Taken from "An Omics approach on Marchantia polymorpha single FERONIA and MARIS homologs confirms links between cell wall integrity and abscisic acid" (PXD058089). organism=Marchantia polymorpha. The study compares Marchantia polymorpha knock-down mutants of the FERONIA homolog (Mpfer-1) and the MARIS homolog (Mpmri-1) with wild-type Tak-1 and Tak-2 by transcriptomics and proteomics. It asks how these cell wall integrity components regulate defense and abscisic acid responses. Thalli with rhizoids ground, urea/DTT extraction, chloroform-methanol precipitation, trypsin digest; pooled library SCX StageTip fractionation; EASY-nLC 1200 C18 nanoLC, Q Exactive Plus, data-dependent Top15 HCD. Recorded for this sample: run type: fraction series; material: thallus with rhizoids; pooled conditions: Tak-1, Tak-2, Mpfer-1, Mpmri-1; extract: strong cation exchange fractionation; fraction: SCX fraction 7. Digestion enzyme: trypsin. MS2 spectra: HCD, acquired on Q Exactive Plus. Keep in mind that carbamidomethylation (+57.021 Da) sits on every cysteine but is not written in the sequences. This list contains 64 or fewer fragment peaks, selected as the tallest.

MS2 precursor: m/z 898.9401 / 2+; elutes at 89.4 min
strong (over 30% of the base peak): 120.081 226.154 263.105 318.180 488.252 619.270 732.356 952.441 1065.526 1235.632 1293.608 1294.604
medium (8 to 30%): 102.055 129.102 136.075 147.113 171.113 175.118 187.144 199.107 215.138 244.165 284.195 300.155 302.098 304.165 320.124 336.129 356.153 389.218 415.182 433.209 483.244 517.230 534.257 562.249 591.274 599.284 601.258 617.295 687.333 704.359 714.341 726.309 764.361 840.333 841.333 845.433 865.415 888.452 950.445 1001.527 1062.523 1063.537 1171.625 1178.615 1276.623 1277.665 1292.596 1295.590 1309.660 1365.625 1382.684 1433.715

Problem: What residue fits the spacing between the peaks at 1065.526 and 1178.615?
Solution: The gap equals 113.089 and corresponds to leucine or isoleucine (L/I), which has a residue mass of 113.084.

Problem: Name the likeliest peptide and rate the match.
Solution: {"LGEDFGIISTFEPKPM(ox)": "98%"}

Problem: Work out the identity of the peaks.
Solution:
y2 263.105
y4 488.252
y5 617.295
y6 764.361
y7 865.415
y8 952.441
y9 1065.526
y10 1178.615
y11 1235.632
b2 171.113
b3 300.155
b4 415.182
b5 562.249
b6 619.270
b7 732.356
b8 845.433
y2-CH4SO 199.107
y5-H2O 599.284
y9-CH4SO 1001.527
b6-H2O 601.258
b7-H2O 714.341
a5 534.257
a6 591.274
a7 704.359
internal-PK 226.154
internal-GII 284.195
internal-GED 302.098
internal-FGI 318.180
internal-DFG 320.124
internal-DFGI 433.209
Imm-E 102.055
Imm-F 120.081

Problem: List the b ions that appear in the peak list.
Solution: b2, b3, b4, b5, b6, b7 and b8.